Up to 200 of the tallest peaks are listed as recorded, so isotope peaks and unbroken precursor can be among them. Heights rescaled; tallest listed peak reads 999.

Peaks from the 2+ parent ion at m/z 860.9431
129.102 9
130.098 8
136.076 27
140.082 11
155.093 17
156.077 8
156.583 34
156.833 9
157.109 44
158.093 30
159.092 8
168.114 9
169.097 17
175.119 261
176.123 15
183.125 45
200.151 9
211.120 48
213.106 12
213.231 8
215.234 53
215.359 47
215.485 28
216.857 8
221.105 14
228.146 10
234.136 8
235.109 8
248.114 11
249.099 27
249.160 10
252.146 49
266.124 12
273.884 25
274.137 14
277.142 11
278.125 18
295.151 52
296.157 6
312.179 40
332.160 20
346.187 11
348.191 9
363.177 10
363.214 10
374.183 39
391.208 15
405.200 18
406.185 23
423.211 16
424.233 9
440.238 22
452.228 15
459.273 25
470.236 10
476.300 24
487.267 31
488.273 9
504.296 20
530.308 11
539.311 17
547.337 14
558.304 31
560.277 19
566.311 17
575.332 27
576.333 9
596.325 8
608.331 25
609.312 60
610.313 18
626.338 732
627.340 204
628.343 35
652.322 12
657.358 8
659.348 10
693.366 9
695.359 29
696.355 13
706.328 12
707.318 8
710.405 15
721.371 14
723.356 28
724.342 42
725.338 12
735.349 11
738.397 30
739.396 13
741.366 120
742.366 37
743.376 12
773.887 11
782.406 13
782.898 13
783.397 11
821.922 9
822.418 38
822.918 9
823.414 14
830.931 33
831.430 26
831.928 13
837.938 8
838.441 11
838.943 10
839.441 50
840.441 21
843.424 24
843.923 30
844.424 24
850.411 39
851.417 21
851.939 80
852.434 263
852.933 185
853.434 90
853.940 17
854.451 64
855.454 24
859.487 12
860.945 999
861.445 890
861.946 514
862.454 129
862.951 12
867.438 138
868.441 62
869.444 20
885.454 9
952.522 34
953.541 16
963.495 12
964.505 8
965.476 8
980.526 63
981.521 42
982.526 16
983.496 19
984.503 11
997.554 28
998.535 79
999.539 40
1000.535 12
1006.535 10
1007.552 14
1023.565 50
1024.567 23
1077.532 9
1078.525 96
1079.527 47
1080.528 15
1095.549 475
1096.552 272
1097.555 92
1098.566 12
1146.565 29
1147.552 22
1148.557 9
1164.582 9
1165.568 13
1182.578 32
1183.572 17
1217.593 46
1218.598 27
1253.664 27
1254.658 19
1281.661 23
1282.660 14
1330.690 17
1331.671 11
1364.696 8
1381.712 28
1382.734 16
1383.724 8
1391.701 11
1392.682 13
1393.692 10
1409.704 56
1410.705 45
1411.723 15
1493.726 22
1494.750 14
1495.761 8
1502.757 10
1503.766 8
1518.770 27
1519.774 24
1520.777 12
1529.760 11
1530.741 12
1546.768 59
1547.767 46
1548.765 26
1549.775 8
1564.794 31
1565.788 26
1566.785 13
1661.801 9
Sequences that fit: {"RAYIAYELN[Deamidated]SVQHR": "very strong, 99%"}
Mods: deamidation on N9 | Matched intensity: 84% | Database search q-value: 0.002 | Taxon: Homo sapiens
Labelled peaks:
y1	175.119
y2	312.179
y3	440.238
y4	539.311
y5	626.338
y6	741.366
y7	854.451
y8	983.496
y9	1146.565
y10	1217.593
y11	1330.690
y12	1493.726
y13	1564.794
y13++	782.898
b2	228.146
b3	391.208
b4	504.296
b5	575.332
b6	738.397
b7	867.438
b8	980.526
b9	1095.549
b10	1182.578
b11	1281.661
b12	1409.704
b13	1546.768
b13++	773.887
y1-H2O	157.109
y1-NH3	158.093
y2-NH3	295.151
y3-NH3	423.211
y5-H2O	608.331
y5-NH3	609.312
y6-H2O	723.356
y6-NH3	724.342
y8-H2O	965.476
b2-NH3	211.120
b3-NH3	374.183
b4-NH3	487.267
b5-NH3	558.304
b6-NH3	721.371
b7-NH3	850.411
b8-NH3	963.495
b9-H2O	1077.532
b9-NH3	1078.525
b10-H2O	1164.582
b10-NH3	1165.568
b12-H2O	1391.701
b12-NH3	1392.682
b13-NH3	1529.760
a2	200.151
a3	363.214
a4	476.300
a5	547.337
a6	710.405
a7	839.441
a8	952.522
a11	1253.664
a12	1381.712
a13	1518.770
precursor-H2O++	851.939
precursor-NH3++	852.434
precursor++	860.945
AY internal	235.109
QH internal	266.124
AYI internal	348.191
SVQH internal	452.228
imm(Y)	136.076
y1 M+1	176.123
y2-NH3 M+1	296.157
b4-NH3 M+1	488.273
b5 M+1	576.333
y5-NH3 M+1	610.313
y5 M+1	627.340
y5 M+2	628.343
b6 M+1	739.396
y6 M+1	742.366
y13++ M+1	783.397
a7 M+1	840.441
b7-NH3 M+1	851.417
precursor-NH3++ M+1	852.933
precursor-NH3++ M+2	853.434
precursor-NH3++ M+3	853.940
y7 M+1	855.454
precursor++ M+1	861.445
precursor++ M+2	861.946
precursor++ M+3	862.454
b7 M+1	868.441
b7 M+2	869.444
b8-NH3 M+1	964.505
b8 M+1	981.521
b8 M+2	982.526
y8 M+1	984.503
b9-NH3 M+1	1079.527
b9-NH3 M+2	1080.528
b9 M+1	1096.552
b9 M+2	1097.555
b9 M+3	1098.566
b10 M+1	1183.572
y10 M+1	1218.598
a11 M+1	1254.658
b11 M+1	1282.660
b12-NH3 M+1	1393.692
b12 M+1	1410.705
a13 M+1	1519.774
a13 M+2	1520.777
b13 M+1	1547.767
b13 M+2	1548.765
b13 M+3	1549.775
y13 M+1	1565.788
y13 M+2	1566.785

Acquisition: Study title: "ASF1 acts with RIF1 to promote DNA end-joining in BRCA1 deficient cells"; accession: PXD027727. The biological source of the sample is Homo sapiens. Recorded for this sample: strain: HEK293T; material: cells; genotype: SFB tag knock-in at endogenous RIF1 N-terminus; treatment: bait: SFB-RIF1; extract: soluble fraction, tandem affinity purification. Digestion protease: trypsin. The mass spectrometer used was Q Exactive HF, with HCD as the fragmentation method.